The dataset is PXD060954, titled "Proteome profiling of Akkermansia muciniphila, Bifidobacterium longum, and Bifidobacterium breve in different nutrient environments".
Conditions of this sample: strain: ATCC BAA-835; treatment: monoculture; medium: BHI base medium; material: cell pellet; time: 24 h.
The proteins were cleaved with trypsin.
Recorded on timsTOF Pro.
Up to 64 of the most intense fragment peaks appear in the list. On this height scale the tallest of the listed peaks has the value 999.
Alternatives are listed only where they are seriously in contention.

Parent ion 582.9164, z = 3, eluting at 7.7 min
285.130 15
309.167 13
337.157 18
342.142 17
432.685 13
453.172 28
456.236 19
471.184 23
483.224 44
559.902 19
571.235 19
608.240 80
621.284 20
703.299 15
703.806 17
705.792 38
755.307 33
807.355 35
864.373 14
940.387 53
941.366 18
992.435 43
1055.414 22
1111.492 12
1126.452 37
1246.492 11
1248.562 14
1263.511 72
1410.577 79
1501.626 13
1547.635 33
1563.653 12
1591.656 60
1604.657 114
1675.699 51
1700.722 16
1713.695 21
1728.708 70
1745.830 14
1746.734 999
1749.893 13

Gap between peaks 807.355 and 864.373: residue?
They sit 57.018 apart, and that matches glycine (G) (residue mass 57.021).

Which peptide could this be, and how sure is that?
AAGHFHADGQFHEGEH 0.99

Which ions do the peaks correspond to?
a4+ 309.167, b4+ 337.157, y3+ 342.142, b9++ 432.685, y4-H2O+ 453.172, y4+ 471.184, y5+ 608.240, b6+ 621.284, b13++ 703.299, b13++ isotope 703.806, y12++ 705.792, y6+ 755.307, b8+ 807.355, b9+ 864.373, y8+ 940.387, b10+ 992.435, y9+ 1055.414, y10+ 1126.452, y11-NH3+ 1246.492, y11+ 1263.511, y12+ 1410.577, y13+ 1547.635, b15+ 1591.656, y14+ 1604.657, y15+ 1675.699, parent+ 1746.734

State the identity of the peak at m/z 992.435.
m/z 992.435, ion b10+, the first 10 residues (AAGHFHADGQ), charge 1+.

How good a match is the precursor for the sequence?
Since the calculated m/z is 582.9171, the error works out to -1.2 ppm.

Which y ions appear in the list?
y3, y4, y5, y6, y8, y9, y10, y11, y12, y13, y14 and y15.